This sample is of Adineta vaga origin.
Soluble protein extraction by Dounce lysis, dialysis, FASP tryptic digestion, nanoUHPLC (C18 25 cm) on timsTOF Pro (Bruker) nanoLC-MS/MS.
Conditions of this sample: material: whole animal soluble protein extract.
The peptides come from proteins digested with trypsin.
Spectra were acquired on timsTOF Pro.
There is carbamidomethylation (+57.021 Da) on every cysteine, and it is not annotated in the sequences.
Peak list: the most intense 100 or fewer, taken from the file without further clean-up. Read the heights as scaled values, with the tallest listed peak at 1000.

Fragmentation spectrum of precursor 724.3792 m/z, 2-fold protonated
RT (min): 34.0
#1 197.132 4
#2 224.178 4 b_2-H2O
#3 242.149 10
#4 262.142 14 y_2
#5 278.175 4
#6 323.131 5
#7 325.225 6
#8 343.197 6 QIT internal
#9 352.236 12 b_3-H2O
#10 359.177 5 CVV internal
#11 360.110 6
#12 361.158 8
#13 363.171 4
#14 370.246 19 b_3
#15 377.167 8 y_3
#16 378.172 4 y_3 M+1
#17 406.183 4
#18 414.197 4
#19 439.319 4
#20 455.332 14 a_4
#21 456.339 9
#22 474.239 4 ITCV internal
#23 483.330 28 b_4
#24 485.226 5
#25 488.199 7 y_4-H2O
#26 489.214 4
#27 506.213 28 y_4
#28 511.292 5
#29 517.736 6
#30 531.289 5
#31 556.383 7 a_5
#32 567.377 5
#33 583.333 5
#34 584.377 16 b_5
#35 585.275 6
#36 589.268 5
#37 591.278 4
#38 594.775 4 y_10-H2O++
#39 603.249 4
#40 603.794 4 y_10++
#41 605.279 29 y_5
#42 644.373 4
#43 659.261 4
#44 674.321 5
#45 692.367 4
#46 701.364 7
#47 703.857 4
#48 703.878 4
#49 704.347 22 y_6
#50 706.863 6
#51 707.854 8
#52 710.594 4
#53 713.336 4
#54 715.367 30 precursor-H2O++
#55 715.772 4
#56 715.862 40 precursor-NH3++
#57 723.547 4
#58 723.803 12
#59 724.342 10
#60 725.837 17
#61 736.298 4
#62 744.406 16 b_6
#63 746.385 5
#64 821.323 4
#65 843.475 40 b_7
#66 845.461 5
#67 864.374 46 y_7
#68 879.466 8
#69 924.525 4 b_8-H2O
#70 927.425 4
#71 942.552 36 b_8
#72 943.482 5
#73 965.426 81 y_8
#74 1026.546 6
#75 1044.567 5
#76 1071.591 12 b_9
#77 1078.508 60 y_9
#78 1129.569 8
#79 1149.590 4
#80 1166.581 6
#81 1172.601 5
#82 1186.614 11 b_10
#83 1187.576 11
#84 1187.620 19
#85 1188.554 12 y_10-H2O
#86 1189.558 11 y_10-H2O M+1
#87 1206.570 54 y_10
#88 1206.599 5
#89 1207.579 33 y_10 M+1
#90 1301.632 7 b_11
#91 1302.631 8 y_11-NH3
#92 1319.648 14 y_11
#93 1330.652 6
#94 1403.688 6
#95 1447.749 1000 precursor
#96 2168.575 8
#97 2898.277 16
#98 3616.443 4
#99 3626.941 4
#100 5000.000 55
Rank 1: KLQITCVVEDDK (99%)
Formula: C61H106N16O22S
Calculated mass: 1446.7388 Da
Share of listed intensity explained: 81%
Cleavages seen: 11 of 11
Residues the ladder does not order: none